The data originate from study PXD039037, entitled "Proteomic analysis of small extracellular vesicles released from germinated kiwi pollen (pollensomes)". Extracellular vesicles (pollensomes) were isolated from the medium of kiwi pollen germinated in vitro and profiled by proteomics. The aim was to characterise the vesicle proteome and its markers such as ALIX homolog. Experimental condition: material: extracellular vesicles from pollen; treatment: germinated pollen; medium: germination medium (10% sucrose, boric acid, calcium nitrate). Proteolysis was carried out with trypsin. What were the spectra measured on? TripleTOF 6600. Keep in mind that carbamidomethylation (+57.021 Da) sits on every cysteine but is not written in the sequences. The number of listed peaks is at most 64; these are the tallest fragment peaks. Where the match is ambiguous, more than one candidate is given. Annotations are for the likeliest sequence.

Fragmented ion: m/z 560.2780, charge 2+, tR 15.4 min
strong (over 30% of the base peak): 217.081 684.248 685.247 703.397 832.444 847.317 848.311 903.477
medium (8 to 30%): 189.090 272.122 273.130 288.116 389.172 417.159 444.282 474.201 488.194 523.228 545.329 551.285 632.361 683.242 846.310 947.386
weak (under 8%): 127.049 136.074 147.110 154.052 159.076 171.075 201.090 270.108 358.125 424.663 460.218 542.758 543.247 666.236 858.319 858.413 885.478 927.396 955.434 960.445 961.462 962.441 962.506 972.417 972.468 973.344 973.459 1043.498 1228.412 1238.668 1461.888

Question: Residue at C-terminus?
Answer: Lysine, written K.

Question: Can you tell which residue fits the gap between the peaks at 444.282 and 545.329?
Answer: The spacing of 101.047 matches threonine (T), whose residue mass is 101.048.

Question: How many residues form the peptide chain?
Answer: The peptide has 11 residues.

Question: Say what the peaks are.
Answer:
- 444.28: y4
- 545.33: y5 +T
- 632.36: y6 +S
- 703.40: y7 +A
- 832.44: y8 +E
- 903.48: y9 +A
- 217.08: b2 +SE
- 288.12: b3 +A
- 417.16: b4 +E
- 488.19: b5 +A
- 973.46: b10
- 885.48: y9-H2O
- 270.11: b3-H2O
- 955.43: b10-H2O
- 189.09: a2
- 551.29: precursor-H2O 2+
- 159.08: internal AS
- 272.12: internal AEA

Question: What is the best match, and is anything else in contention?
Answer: SEAEASTPTVK - high